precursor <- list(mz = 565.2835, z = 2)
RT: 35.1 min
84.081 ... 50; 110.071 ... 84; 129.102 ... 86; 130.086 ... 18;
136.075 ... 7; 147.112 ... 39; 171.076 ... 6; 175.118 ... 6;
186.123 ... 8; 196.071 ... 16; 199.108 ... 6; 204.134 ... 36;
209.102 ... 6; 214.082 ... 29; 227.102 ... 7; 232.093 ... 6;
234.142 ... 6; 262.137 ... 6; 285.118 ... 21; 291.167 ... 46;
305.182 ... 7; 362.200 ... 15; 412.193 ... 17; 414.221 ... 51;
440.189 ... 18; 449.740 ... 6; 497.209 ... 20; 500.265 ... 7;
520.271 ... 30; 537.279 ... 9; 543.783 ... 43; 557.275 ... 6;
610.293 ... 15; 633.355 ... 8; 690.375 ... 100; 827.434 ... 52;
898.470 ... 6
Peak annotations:
* 84.081 = imm(K-NH3)
* 110.071 = imm(H)
* 129.102 = y1-H2O
* 130.086 = y1-NH3
* 147.112 = y1
* 186.123 = y2-H2O
* 204.134 = y2
* 209.102 = int. AH
* 214.082 = b2-H2O
* 232.093 = b2
* 285.118 = b3-H2O
* 291.167 = y3
* 362.200 = y4
* 412.193 = a4
* 414.221 = y9++
* 440.189 = b4
* 449.740 = y10++
* 497.209 = b5
* 500.265 = y11++
* 520.271 = y6
* 610.293 = b6
* 633.355 = y7
* 690.375 = y8
* 827.434 = y9
* 898.470 = y10
Likeliest peptide: [Carbamyl]-STAHGISAASGK 0.90
Modifications: carbamylation on the N-terminus | Chemical formula: C45H76N16O18 | Monoisotopic mass: 1128.5524 Da | Mass error: +0.1 ppm | Intensity explained: 86% | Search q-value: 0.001 | Protein: Inorganic phosphate transporter PHO84 (PHO84, P25297) | Measured neutral mass: 1128.552 Da

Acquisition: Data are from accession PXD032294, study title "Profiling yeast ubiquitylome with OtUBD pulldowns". The sample analysed here came from Saccharomyces cerevisiae. Conditions of this sample: material: whole cell lysate, affinity pulldown eluate; medium: YPD; time: mid-exponential phase. Digestion was done with trypsin. Instrument: Q Exactive.